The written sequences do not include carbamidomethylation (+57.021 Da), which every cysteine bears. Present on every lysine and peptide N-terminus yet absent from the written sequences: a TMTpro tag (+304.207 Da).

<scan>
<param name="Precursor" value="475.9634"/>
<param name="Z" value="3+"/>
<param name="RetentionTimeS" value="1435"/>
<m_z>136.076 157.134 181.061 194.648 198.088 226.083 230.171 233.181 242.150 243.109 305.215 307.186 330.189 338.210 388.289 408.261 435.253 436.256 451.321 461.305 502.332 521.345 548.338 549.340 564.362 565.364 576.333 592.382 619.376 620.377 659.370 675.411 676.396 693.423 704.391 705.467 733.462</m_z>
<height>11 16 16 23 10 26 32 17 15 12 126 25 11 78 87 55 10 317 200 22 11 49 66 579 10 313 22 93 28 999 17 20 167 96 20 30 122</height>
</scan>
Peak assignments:
y1 +K 451.32
y2 +N 565.36
y3 +Q 693.42
b1 +M 436.26
b2 +L 549.34
b3 +A 620.38
b4 +I 733.46
y2-NH3 548.34
y3-H2O 675.41
y3-NH3 676.40
a1 408.26
a2 521.35
a3 592.38
a4 705.47
int(IQ) 242.15
int(QN) 243.11
intact tag 305.22
Candidate peptides:
#1 MLAIQNK, near certain, 99%
Monoisotopic mass: 1424.8671 Da
Explained intensity: 87%
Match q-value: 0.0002
Protein's organism: Mus musculus
Observed mass: 1424.868 Da
Cleavage: one end was not made by the enzyme
Residues the ladder does not order: none

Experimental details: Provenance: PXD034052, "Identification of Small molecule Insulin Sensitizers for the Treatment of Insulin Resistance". Taxonomy: Mus musculus. Sample conditions: multiplex: pooled TMTpro-16plex channels of mixed experimental conditions. Peptides were generated by digestion with trypsin. Instrument: Orbitrap Eclipse (fragmentation by HCD).